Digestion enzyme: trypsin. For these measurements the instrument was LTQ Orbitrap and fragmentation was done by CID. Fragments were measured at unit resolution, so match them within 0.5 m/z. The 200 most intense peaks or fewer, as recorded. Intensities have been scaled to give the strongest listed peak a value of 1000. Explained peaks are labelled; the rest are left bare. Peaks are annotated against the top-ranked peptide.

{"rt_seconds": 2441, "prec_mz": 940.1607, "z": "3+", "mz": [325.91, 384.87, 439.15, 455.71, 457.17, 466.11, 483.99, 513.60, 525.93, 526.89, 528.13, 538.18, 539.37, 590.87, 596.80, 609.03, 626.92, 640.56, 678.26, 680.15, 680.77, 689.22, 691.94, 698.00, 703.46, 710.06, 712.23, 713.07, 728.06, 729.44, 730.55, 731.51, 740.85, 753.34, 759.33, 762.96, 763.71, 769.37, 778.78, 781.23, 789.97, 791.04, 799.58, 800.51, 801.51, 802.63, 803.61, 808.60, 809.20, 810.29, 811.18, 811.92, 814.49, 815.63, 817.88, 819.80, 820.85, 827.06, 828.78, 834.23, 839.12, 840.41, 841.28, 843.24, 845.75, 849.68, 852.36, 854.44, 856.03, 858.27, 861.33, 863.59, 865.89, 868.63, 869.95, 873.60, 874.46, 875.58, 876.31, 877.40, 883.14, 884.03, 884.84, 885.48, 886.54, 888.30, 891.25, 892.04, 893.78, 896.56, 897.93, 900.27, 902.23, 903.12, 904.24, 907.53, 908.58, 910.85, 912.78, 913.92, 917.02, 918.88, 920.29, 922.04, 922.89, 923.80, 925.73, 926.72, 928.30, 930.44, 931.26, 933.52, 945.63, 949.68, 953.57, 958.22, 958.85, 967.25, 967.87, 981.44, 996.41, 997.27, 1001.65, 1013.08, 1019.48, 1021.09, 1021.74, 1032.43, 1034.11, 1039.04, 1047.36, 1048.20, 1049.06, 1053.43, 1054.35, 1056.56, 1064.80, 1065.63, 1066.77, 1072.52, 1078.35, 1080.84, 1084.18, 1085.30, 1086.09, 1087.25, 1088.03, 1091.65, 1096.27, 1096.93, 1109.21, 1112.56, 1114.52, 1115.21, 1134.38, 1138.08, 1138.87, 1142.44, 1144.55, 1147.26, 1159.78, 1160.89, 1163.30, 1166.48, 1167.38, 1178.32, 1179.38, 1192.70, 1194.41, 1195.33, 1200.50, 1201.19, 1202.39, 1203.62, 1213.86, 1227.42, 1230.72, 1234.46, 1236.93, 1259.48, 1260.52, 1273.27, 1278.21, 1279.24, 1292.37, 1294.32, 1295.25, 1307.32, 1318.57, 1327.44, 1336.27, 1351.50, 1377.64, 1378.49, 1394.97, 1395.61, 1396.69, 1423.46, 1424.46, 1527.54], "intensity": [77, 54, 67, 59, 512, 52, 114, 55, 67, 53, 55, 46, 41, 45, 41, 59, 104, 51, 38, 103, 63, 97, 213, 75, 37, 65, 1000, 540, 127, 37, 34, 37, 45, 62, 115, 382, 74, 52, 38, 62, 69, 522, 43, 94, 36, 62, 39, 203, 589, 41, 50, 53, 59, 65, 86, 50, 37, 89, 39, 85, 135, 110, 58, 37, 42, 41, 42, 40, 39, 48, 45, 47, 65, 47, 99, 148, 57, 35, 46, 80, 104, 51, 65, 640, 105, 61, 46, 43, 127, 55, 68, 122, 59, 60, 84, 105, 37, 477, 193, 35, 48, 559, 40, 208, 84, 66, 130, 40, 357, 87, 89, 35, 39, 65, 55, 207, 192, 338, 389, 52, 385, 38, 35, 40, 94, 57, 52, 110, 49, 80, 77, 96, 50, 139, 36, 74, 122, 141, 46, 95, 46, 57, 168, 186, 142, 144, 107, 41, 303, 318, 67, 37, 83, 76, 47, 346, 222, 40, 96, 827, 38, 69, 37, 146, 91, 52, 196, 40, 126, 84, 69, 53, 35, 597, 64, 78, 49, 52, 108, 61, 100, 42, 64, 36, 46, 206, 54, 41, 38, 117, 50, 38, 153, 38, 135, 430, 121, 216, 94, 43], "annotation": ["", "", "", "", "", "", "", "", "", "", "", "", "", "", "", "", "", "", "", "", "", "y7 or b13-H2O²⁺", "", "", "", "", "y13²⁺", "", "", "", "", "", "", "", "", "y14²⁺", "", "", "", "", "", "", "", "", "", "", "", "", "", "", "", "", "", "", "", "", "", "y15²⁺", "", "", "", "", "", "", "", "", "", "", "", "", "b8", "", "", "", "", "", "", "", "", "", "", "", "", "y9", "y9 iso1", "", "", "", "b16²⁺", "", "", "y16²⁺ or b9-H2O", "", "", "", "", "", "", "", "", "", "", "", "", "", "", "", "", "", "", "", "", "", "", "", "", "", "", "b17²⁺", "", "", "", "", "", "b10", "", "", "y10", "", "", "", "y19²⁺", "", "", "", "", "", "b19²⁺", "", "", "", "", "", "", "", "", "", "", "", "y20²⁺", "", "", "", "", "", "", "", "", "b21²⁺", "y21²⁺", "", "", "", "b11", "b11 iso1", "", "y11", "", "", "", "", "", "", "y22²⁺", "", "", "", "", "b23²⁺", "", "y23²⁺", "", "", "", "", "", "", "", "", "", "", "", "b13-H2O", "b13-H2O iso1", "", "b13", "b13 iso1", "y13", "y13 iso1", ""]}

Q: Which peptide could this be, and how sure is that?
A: LGEIITPHGTFQTPM[Oxidation]FM[Oxidation]PVGTLATVK
Reliability: 99%
Runners-up: none